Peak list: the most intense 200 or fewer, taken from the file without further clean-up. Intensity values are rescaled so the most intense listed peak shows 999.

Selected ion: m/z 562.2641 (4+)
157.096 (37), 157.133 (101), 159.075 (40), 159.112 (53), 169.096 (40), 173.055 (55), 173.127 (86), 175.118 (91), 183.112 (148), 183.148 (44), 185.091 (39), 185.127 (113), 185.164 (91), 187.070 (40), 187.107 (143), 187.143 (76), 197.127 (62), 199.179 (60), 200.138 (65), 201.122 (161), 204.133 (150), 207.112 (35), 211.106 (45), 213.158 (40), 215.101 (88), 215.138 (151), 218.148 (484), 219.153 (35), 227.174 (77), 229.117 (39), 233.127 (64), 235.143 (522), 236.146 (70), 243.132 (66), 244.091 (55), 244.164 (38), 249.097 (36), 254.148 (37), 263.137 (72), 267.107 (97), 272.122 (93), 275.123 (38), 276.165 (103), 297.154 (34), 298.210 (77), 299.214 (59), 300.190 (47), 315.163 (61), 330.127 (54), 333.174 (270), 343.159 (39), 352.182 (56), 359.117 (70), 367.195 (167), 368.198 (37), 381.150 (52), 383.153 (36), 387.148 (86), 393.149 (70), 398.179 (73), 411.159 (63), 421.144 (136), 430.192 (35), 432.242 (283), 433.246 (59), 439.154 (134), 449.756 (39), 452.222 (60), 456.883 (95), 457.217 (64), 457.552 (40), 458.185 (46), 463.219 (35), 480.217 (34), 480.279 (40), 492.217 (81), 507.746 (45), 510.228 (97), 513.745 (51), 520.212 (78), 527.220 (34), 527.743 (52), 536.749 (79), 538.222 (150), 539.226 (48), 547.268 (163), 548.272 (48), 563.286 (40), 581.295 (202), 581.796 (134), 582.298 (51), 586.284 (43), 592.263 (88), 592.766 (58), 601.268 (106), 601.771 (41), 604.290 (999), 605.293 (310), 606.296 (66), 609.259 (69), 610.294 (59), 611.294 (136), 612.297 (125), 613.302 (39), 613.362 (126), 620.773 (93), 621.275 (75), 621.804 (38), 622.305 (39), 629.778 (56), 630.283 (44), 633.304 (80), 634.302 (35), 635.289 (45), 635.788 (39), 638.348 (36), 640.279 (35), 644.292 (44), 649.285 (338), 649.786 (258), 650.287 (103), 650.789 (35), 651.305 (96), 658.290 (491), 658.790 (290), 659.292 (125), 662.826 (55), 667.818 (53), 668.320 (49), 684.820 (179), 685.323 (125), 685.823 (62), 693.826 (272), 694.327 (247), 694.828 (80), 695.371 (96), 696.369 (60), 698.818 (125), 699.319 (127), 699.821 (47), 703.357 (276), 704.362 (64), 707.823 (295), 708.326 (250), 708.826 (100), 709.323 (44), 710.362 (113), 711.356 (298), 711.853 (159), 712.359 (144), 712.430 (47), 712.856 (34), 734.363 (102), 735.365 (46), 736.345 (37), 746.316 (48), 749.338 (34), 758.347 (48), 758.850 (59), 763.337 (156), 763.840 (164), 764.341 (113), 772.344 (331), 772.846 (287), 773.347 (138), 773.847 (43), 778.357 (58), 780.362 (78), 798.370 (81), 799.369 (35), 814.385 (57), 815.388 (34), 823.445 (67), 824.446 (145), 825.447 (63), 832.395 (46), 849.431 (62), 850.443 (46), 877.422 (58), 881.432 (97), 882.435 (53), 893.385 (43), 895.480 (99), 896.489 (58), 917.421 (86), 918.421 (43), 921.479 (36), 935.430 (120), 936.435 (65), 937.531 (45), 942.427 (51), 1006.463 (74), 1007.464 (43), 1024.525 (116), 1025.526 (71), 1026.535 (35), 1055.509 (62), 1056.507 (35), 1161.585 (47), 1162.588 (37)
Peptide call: EGDHVLFHHEGGVEVGDVDAK [90%]
Mods: none | Precursor error: -5.6 ppm | Intensity explained: 54% | Cleavages seen: 17 of 20 | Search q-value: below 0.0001 | From protein: ATP-citrate synthase (ACLY, A0A671Y249) | Position in protein: 128-148 | Taxon: Sparus aurata | Precursor neutral mass: 2245.027 Da | Order taken from the database: E1-G2, D3-H4, A20-K21
Fragment matches: y2 = 218.148; y3 = 333.174; y4 = 432.242; y5 = 547.268; y6 = 604.290; y7 = 703.357; y7^2 = 352.182; y8 = 832.395; b2 = 187.070; b4 = 439.154; b5 = 538.222; b6 = 651.305; b7 = 798.370; b8 = 935.430; b9^2 = 536.749; b10^2 = 601.268; b11^2 = 629.778; b12^2 = 658.290; b13^2 = 707.823; b14^2 = 772.344; y2-H2O = 200.138; y2-NH3 = 201.122; y3-H2O = 315.163; y6-H2O = 586.284; y8-H2O = 814.385; b4-H2O = 421.144; b5-H2O = 520.212; b7-H2O = 780.362; b8-H2O = 917.421; b9-H2O^2 = 527.743; b10-H2O^2 = 592.263; b11-H2O^2 = 620.773; b12-H2O^2 = 649.285; b13-H2O^2 = 698.818; b14-H2O^2 = 763.337; a2 = 159.075; a4 = 411.159; a5 = 510.228; int GV = 157.096; int GD = 173.055; int VL-CO = 185.164; int DV-CO = 187.107; int VE-H2O = 211.106; int VL = 213.158; int DV = 215.101; int VE = 229.117; int EGG = 244.091; int HE-H2O = 249.097; int HE = 267.107; int VGD = 272.122; int HH = 275.123; int DVD = 330.127; int EGGV = 343.159; int HEGG = 381.150; int GDVD = 387.148; y2+i = 219.153; y4+i = 433.246; b5+i = 539.226; y5+i = 548.272; b10-H2O^2+i = 592.766; b10^2+i = 601.771; y6+i = 605.293; y6+2i = 606.296; b11-H2O^2+i = 621.275; b11^2+i = 630.283; b12-H2O^2+i = 649.786; b12-H2O^2+2i = 650.287; b12-H2O^2+3i = 650.789; b12^2+i = 658.790; b12^2+2i = 659.292; b13-H2O^2+i = 699.319; b13-H2O^2+2i = 699.821; y7+i = 704.362; b13^2+i = 708.326; b13^2+2i = 708.826; b13^2+3i = 709.323; b14-H2O^2+i = 763.840; b14-H2O^2+2i = 764.341; b14^2+i = 772.846; b14^2+2i = 773.347; b14^2+3i = 773.847; b7+i = 799.369; y8-H2O+i = 815.388; b8-H2O+i = 918.421; b8+i = 936.435

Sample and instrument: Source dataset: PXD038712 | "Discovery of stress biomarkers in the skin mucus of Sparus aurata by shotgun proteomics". Organism of origin: Sparus aurata. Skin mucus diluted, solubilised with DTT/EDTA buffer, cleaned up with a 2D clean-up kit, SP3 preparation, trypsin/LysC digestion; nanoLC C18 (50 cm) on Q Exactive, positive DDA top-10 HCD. The sample: material: skin mucus; treatment: hypoxia. Proteolysis: trypsin. Spectrometer: Q Exactive.